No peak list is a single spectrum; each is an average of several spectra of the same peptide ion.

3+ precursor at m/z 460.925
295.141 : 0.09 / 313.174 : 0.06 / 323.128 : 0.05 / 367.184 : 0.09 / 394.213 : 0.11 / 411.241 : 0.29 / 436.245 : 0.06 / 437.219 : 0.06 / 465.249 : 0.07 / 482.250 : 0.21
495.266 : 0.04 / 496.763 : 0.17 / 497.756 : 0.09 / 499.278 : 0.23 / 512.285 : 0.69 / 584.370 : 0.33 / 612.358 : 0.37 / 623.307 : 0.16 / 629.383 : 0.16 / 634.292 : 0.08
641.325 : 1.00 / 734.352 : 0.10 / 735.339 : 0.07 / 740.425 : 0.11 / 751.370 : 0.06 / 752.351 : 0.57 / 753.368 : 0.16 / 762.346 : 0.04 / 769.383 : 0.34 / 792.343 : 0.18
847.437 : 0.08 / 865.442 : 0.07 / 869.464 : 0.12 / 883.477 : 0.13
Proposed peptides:
1. KIEQLQETVHR - confident
PTMs: none; Formula: C59H101N19O19; Calculated mass: 1379.7521 Da; Matched intensity: 77%; Cleavages seen: 5 of 10
Interpreted peaks: 411.241 y(3), 512.285 y(4), 641.325 y(5), 769.383 y(6), 499.278 b(4), 612.358 b(5), 740.425 b(6), 869.464 b(7), 295.141 y(2)-NH3, 394.213 y(3)-NH3, 495.266 y(4)-NH3, 623.307 y(5)-H2O, 751.370 y(6)-H2O, 752.351 y(6)-NH3, 865.442 y(7)-NH3, 496.763 y(8)-H2O++, 482.250 b(4)-NH3, 584.370 a(5)

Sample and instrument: The sample was prepared from Zea mays. The method of fragmentation was CID.